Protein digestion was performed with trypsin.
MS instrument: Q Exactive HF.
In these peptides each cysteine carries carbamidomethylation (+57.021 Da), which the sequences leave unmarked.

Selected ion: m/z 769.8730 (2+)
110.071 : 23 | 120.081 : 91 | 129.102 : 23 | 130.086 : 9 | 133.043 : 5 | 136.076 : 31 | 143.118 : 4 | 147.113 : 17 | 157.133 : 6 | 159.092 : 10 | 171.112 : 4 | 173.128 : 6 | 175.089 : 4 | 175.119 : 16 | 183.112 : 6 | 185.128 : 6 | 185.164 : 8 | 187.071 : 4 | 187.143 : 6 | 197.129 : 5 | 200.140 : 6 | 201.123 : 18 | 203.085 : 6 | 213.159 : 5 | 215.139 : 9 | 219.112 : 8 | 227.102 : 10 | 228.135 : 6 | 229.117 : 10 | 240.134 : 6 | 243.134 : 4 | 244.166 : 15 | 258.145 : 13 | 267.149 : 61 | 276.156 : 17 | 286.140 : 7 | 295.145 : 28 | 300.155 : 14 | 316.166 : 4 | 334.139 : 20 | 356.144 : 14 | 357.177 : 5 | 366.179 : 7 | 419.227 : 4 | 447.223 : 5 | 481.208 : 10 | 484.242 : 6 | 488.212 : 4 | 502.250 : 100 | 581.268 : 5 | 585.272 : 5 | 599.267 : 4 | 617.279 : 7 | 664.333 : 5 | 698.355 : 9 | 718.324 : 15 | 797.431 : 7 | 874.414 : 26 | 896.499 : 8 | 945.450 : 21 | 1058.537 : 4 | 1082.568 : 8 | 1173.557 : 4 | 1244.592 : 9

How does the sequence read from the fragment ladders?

The precursor ion at m/z 769.8730 carries charge 2+, so its neutral mass is 1537.731 Da.

y series (read from the C-terminus; start 19.018, water plus a proton):
y1 147.113: +128.095 = K
y2 276.156: +129.043 = E
y4 502.250: +226.094 = a gap that may be E + P (this step gives no order)
y5 617.279: +115.029 = D
y6 718.324: +101.045 = T
y 874.414: +156.090 = a gap that may be R, or G + V (this step gives no order)
y 945.450: +71.036 = A
y 1058.537: +113.087 = L/I
y 1173.557: +115.020 = D
y 1244.592: +71.035 = A
Last y ion to whole peptide (MH+): 294.15 = perhaps F + F

b ladder as read from the N-terminus, with a proton (1.007) as the base:
b2 295.145: +294.138 = perhaps F + F
b3 366.179: +71.034 = A
b4 481.208: +115.029 = D

Sequence with mass gaps: [gap 294.138]ADLA[gap 156.090]TD[gap 226.094]EK. Read L as L or I.

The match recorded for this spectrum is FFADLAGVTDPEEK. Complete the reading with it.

294.138: FF, 294.137 by calculation
156.090: GV, 156.090 by calculation
226.094: PE, 226.095 by calculation
Its calculated mass is 1537.730 Da, and the precursor gives 1537.731.

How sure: 99%
Fragment ions: 502.25 = y4; 120.08 = F immonium; 267.15 = a2; 295.15 = b2; 874.41 = y8; 129.10 = y1-H2O; 945.45 = y9; 334.14 = internal FAD; 201.12 = internal VT; 147.11 = y1; 276.16 = y2; 718.32 = y6; 356.14 = internal PEE; 300.16 = internal ADL; 258.15 = y2-H2O; 229.12 = internal DL; 481.21 = b4; 227.10 = internal PE; 130.09 = y1-NH3; 1244.59 = y12; 219.11 = internal FA; 617.28 = y5; 366.18 = b3; 484.24 = y4-H2O; 173.13 = internal VT-CO; 228.14 = internal AGV; 157.13 = internal LA-CO; 183.11 = internal VT-H2O; 185.13 = internal LA; 447.22 = internal FADL; 357.18 = internal DLAG; 1058.54 = y10; 1173.56 = y11; 599.27 = y5-H2O; 187.07 = internal AD